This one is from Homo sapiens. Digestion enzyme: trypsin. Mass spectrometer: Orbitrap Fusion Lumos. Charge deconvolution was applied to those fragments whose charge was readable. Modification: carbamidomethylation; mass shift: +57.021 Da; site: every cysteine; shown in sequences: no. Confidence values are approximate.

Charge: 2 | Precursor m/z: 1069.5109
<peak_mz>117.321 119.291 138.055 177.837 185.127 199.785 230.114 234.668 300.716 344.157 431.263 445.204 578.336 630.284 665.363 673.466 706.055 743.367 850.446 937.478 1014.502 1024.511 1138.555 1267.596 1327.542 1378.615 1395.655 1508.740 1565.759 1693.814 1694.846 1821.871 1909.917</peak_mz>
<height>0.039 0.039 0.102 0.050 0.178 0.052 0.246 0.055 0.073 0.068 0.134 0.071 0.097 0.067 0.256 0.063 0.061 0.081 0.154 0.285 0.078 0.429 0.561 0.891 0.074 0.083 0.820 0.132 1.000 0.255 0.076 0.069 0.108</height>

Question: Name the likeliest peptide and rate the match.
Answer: TQSQQGLQENSSGQSFFVR[+10.0083] [0.99]

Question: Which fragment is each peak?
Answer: y1 = 185.13, y3 = 431.26, y4 = 578.34, y5 = 665.36, y7 = 850.45, y8 = 937.48, y9 = 1024.51, y10 = 1138.56, y11 = 1267.60, y12 = 1395.66, y13 = 1508.74, y14 = 1565.76, y15 = 1693.81, y16 = 1821.87, b2 = 230.11, b4 = 445.20, b6 = 630.28, b7 = 743.37, y12-NH3 = 1378.62, int QSQ = 344.16

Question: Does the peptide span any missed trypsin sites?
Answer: Missed sites: 0.